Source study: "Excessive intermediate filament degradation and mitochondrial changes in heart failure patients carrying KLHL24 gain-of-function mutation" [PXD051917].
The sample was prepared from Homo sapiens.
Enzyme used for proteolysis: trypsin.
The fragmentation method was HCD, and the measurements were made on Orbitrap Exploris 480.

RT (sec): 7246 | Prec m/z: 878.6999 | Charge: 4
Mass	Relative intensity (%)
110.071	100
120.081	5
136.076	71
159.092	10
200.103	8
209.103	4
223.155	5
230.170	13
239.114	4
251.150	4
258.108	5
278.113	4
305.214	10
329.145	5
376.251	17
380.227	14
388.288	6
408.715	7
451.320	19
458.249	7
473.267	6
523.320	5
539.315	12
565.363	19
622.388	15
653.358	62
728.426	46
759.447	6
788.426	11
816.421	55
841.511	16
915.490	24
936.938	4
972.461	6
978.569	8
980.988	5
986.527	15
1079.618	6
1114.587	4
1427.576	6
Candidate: [TMTpro]-AYNYVAQEVDDYHAFQTLTHIYNK[TMTpro]
Est. probability: 99%
Modifications: a TMTpro tag on the N-terminus and a TMTpro tag on K24
Molecular formula: C149[13C]14H237N35[15N]4O47
Theoretical neutral mass: 3510.7705 Da
Intensity explained: 85%
Bond coverage: 15 of 23
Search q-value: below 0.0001
Protein: UDP-glucose:glycoprotein glucosyltransferase 1 (UGGT1, Q9NYU2)
Residues: 554-577
Stretches of unproven order: E8-H13, F15-L18
Interpreted peaks: 110.071 (imm(H)) | 120.081 (imm(F)) | 136.076 (imm(Y)) | 200.103 (internal AQ) | 209.103 (internal HA) | 223.155 (internal HI-CO) | 239.114 (internal TH) | 251.150 (internal HI) | 258.108 (internal QE) | 278.113 (internal YN) | 305.214 (cleaved tag) | 329.145 (internal AQE) | 376.251 (b1) | 451.320 (y1) | 539.315 (b2) | 565.363 (y2) | 653.358 (b3) | 728.426 (y3) | 788.426 (a4) | 816.421 (b4) | 841.511 (y4) | 915.490 (b5) | 936.938 (b13 2+) | 972.461 (b14 2+) | 978.569 (y5) | 986.527 (b6) | 1079.618 (y6) | 1114.587 (b7)